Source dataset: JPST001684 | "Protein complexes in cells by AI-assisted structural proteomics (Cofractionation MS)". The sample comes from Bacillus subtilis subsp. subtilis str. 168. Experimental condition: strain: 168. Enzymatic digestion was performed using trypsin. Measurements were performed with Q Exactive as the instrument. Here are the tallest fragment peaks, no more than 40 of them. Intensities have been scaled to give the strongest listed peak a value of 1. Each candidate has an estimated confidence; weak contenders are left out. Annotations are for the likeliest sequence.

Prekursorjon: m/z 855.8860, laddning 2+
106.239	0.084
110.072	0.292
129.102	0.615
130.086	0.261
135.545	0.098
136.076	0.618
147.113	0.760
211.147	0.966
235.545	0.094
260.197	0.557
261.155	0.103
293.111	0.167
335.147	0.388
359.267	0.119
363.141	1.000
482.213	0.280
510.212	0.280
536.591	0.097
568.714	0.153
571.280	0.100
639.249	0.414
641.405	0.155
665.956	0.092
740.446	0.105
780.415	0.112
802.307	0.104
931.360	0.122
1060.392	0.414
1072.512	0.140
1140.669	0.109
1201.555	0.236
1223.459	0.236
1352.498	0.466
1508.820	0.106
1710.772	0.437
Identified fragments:
| m/z | ion |
|---|---|
| 147.113 | y1 |
| 260.197 | y2 |
| 359.267 | y3 |
| 780.415 | y6 |
| 1072.512 | y8 |
| 1201.555 | y9 |
| 363.141 | b3 |
| 510.212 | b4 |
| 639.249 | b5 |
| 802.307 | b6 |
| 931.360 | b7 |
| 1060.392 | b8 |
| 1223.459 | b9 |
| 1352.498 | b10 |
| 129.102 | y1-H2O |
| 130.086 | y1-NH3 |
| 335.147 | a3 |
| 482.213 | a4 |
| 293.111 | internal EY |
| 110.072 | immonium H |
| 136.076 | immonium Y |
Rank 1: [Gln->pyro-Glu]-QNHFEYEEYEVLK
Confidence: 99%
Precursor error: +0.1 ppm
Matched intensity: 74%
Cleavages seen: 10 of 12
Precursor neutral mass: 1709.757 Da
Stretches of unproven order: Q1-H3